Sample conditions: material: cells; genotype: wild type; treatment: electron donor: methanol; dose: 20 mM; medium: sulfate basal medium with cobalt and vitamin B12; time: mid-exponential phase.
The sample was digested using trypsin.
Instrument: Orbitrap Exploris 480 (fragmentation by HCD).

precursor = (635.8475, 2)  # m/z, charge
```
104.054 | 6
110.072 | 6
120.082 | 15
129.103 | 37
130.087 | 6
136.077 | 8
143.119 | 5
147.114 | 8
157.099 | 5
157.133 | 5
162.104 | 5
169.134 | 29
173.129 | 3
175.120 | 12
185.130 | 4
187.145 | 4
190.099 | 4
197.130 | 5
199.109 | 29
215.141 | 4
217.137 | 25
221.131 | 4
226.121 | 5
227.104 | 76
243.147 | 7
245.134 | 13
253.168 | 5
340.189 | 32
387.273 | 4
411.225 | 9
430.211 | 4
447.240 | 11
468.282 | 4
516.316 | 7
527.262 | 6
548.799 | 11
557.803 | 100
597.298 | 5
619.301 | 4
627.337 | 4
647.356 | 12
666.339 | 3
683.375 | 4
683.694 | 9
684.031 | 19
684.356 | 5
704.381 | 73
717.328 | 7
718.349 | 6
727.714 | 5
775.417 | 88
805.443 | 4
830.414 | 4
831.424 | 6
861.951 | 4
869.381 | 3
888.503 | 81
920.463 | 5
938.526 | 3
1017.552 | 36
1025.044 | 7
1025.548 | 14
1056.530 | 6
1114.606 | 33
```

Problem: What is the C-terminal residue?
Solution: The residue is arginine (R).

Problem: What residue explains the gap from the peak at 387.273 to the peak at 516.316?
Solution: The match is glutamate (E): gap 129.043, residue mass 129.043.

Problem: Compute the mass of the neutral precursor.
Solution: Mass (neutral) 1269.680 Da, computed as (m/z − 1.00728) × 2.

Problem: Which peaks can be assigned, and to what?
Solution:
104.054  Imm-M
129.103  a2
157.099  b2
157.133  LA-CO internal
169.134  VP-CO internal
175.120  y1
185.130  LA internal
197.130  VP internal
199.109  PE-CO internal
227.104  PE internal
340.189  PEL internal
387.273  y3
411.225  PELA internal
516.316  y4
548.799  y10-H2O++
557.803  y10++
627.337  parent-NH3++
647.356  y5
704.381  y6
775.417  y7
888.503  y8
1017.552  y9
1114.606  y10

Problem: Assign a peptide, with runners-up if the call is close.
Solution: GVPELAGMEVLR (confident, 99%)

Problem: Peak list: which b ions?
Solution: b2.

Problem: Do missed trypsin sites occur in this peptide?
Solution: Missed cleavages: none.